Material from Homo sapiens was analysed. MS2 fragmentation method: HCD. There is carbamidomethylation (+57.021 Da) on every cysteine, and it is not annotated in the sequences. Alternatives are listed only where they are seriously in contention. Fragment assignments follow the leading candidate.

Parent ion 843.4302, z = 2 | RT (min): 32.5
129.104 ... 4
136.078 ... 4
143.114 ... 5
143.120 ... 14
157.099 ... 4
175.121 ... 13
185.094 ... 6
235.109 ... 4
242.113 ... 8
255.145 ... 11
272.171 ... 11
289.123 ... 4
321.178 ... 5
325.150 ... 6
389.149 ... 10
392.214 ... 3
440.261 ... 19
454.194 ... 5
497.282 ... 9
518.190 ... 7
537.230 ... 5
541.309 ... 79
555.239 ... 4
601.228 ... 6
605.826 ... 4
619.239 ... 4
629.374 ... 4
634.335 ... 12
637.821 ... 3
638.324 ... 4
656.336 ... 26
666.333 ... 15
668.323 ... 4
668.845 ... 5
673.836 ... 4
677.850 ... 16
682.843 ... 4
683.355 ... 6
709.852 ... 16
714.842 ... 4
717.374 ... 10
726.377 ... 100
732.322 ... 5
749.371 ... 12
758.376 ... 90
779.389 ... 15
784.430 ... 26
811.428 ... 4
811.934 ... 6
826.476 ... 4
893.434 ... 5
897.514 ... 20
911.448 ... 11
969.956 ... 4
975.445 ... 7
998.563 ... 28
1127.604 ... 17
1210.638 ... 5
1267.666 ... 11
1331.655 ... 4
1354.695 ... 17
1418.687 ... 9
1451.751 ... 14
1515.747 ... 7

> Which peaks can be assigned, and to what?
- 175.121: y1 +R
- 272.171: y2 +P
- 440.261: y4 +PA
- 541.309: y5 +T
- 656.336: y6 +D
- 784.430: y7 +K
- 897.514: y8 +L
- 998.563: y9 +T
- 1127.604: y10 +E
- 637.821: y11(2+) +M[Oxidation]
- 1331.655: y12 +G
- 666.333: y12(2+)
- 1418.687: y13 +S
- 709.852: y13(2+)
- 1515.747: y14 +P
- 758.376: y14(2+)
- 255.145: y2-17
- 638.324: y6-18
- 1210.638: y11-64
- 605.826: y11-64(2+)
- 1267.666: y12-64
- 634.335: y12-64(2+)
- 1354.695: y13-64
- 677.850: y13-64(2+)
- 1451.751: y14-64
- 726.377: y14-64(2+)
- 749.371: y14-18(2+)
- 143.120: a2
- 811.428: precursor-64(2+)
- 185.094: int PS
- 242.113: int PSG
- 389.149: int PSGM[Oxidation]
- 518.190: int PSGM[Oxidation]E
- 619.239: int PSGM[Oxidation]ET
- 811.934: precursor-64(2+) M+1

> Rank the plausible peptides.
{"GIPSGM[Oxidation]ETLKDTPAPR": 0.99}